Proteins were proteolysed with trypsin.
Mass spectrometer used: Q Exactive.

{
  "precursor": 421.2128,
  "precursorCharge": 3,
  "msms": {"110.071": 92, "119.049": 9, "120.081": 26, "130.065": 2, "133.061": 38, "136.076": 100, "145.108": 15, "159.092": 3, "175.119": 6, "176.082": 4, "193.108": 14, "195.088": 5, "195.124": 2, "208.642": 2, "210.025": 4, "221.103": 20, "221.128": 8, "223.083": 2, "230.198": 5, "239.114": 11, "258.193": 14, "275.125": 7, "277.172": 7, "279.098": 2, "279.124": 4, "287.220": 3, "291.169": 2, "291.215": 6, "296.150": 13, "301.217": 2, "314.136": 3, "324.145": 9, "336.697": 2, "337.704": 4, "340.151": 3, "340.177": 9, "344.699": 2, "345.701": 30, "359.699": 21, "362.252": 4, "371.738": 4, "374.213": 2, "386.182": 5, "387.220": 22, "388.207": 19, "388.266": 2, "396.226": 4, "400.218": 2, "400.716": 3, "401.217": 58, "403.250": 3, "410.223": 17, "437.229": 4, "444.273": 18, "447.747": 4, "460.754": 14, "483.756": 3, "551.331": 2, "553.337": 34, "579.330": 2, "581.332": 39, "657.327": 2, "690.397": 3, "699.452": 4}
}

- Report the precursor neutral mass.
  Applying (m/z − 1.00728) × 3 yields 1260.617 Da.

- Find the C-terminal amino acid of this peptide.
  Asparagine, symbol N.

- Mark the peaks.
  110.071 (imm(H)), 120.081 (imm(F)), 133.061 (y1), 136.076 (imm(Y)), 145.108 (tag ion), 159.092 (imm(W)), 221.103 (int. HT-H2O), 230.198 (a1), 239.114 (int. HT), 258.193 (b1), 275.125 (int. HH), 279.098 (y2-NH3), 291.169 (b3^2), 296.150 (int. WH-CO), 324.145 (int. WH), 359.699 (b4^2), 386.182 (int. HTF), 401.217 (b5-H2O^2), 410.223 (b5^2), 444.273 (b2), 483.756 (b6^2), 553.337 (a3), 581.332 (b3)

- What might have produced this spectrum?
  [iTRAQ4plex]-IWHHTFYN
Match confidence: high

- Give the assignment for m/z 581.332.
  Ion b3 is the peak at m/z 581.332: the first 3 residues (IWH), charge 1+.

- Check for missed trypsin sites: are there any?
  None.

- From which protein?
  Actin, cytoplasmic 2 (Actg1, P63260), residues 85 to 92 (not unique: other genes encoding it, 3).

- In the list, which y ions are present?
  y1.